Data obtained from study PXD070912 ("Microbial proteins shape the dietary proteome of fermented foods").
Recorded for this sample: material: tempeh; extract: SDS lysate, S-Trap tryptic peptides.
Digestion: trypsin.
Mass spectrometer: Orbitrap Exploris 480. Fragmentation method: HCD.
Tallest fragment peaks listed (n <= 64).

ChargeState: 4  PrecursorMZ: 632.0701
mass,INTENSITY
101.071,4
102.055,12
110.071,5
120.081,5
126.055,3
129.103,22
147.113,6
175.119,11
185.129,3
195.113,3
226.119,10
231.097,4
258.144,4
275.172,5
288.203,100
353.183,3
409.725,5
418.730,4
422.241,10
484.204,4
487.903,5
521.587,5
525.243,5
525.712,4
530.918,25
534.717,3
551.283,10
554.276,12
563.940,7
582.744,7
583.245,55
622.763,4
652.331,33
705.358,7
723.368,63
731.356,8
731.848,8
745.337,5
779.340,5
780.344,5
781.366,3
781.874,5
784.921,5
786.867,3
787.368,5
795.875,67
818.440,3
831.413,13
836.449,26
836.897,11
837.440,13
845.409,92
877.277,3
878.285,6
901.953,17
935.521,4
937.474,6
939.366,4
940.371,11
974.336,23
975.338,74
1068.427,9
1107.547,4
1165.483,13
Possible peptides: {"KKDEEDKPHPQEEVIATEFQK": "99%"}
Chemical formula: C110H173N29O39
Bonds covered: 12 of 20
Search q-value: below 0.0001
Explained peaks:
mz,ion
845.409,b14++
795.875,b13++
723.368,y6
652.331,y5
836.449,y7
530.918,b13+++
129.103,b2++
901.953,b15++
554.276,b9++
102.055,immonium E
836.897,b14-NH3++
551.283,y4
422.241,y3
226.119,PQ internal
731.356,b12++
563.940,b14+++
705.358,y6-H2O
147.113,y1
937.474,b16++
745.337,b6
487.903,b12+++
787.368,b13-NH3++
409.725,y7-H2O++
110.071,immonium H
120.081,immonium F
275.172,y2
1107.547,b9
935.521,y8
484.204,PQEE internal
101.071,immonium Q
418.730,y7++
231.097,TE internal
258.144,y2-NH3
818.440,y7-H2O
185.129,IA internal
786.867,b13-H2O++
353.183,y6-H2O++